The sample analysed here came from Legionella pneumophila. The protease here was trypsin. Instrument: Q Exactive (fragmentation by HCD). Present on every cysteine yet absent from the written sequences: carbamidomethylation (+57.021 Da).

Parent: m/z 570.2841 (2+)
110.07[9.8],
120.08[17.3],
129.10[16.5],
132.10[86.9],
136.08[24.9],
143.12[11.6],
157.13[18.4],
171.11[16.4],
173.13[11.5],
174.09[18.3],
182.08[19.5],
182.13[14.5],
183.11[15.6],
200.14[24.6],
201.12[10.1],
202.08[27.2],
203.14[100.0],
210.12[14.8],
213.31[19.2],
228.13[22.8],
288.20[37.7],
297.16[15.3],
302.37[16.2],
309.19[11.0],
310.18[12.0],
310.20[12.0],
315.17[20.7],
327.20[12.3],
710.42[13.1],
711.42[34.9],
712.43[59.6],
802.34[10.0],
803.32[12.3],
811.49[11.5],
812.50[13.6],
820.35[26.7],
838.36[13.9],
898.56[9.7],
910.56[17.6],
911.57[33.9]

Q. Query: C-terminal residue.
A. Leucine or isoleucine, L/I.

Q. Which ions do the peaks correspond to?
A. {"y1": 132.10, "y2": 203.14, "b2": 202.08, "b3": 315.17, "b8": 838.36, "b3-H2O": 297.16, "b8-H2O": 820.35, "a2": 174.09, "imm(Y)": 136.08}

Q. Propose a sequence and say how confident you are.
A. NSLGSDYTVAL (very strong, 99%)

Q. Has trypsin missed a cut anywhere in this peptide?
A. No.

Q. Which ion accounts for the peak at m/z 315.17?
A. The annotation at m/z 315.17 is b3, which stands for the first 3 residues (NSL), charge 1+.